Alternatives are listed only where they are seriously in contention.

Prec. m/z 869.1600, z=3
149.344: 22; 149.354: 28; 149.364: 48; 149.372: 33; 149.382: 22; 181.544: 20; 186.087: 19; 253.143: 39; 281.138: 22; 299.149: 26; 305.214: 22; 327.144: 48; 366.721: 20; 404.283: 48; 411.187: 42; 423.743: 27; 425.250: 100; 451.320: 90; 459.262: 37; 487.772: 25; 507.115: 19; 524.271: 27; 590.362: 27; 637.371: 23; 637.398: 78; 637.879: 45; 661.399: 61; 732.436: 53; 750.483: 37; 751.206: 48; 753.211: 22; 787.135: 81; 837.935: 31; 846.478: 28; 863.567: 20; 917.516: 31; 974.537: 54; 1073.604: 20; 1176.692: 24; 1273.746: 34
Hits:
  [TMTpro]-VWAANAGVTASPPTDLIWK[TMTpro] (very strong, 99%)
Modified residues: a TMTpro tag on the N-terminus and a TMTpro tag on K19 | Chemical formula: C109[13C]14H191N25[15N]4O32 | Intensity explained: 49% | Bond coverage: 14 of 18 | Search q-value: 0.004 | Protein match: Lamin-B1 (Lmnb1, P14733) | Taxon: Mus musculus | Residues whose order the peaks leave open: T9-S11, P13-D15
Marked peaks: 186.087 = internal-AN, 305.214 = tag ion, 404.283 = b1, 411.187 = internal-PPTD, 451.320 = y1, 524.271 = internal-PPTDL, 590.362 = b2, 637.371 = y8^2, 637.398 = y2, 661.399 = b3, 732.436 = b4, 750.483 = y3, 846.478 = b5, 863.567 = y4, 917.516 = b6, 974.537 = b7, 1073.604 = b8, 1176.692 = y7, 1273.746 = y8

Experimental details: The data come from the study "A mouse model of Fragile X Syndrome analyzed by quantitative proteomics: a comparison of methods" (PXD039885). The sample was sourced from Mus musculus. Experimental condition: material: cerebellum; tmt mix: wild type and Fmr1 knockout. Proteins were cut into peptides with trypsin. Spectra were acquired by HCD fragmentation; the instrument was Orbitrap Eclipse.